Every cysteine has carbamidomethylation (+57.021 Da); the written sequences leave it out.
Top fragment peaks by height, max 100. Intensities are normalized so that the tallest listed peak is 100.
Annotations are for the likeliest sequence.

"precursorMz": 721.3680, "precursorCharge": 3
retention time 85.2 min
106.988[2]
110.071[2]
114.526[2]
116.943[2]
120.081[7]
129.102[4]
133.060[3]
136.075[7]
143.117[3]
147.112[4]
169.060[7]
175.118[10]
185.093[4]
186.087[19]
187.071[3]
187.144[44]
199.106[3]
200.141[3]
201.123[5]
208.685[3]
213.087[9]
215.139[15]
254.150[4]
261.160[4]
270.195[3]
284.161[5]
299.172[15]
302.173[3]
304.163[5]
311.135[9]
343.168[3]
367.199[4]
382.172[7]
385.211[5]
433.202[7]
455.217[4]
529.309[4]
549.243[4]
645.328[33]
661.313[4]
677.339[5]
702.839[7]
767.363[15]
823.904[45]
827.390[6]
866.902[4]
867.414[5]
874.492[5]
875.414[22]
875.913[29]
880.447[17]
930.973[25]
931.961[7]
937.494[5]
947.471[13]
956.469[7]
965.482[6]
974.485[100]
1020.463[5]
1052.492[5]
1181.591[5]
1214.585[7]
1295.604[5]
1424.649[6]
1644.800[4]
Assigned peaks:
| m/z | ion |
|---|---|
| 974.485 | y17²⁺ |
| 823.904 | y14²⁺ |
| 187.144 | a2 |
| 645.328 | y11²⁺ |
| 930.973 | y16²⁺ |
| 880.447 | y15²⁺ |
| 767.363 | y13²⁺ |
| 215.139 | b2 |
| 175.118 | y1 |
| 702.839 | y12²⁺ |
| 433.202 | y3 |
| 965.482 | y17-H2O²⁺ |
| 284.161 | b3-H2O |
| 385.211 | b4-H2O |
| 304.163 | y2 |
| 1020.463 | y9 |
| 201.123 | LS internal |
| 661.313 | y5 |
| 302.173 | b3 |
| 270.195 | LR internal |
Proposed peptides:
1. TLSTILEDLRGNSTLDEER (0.99)
Mods: none; Elemental formula: C89H152N26O36; Calculated mass: 2161.0863 Da; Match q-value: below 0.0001; From protein: Microtubule-binding protein (TGME49_249990, A0A125YQ73); Order not fixed by the main ion series: T1-L2, L9-R10, G11-T14, L15-D16

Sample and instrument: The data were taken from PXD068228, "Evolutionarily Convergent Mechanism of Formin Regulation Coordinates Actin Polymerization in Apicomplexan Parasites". Species of origin: Toxoplasma gondii ME49. Conditions of this sample: strain: ME49; extract: in-gel tryptic digest. Digested with trypsin. Data acquired on Orbitrap Eclipse.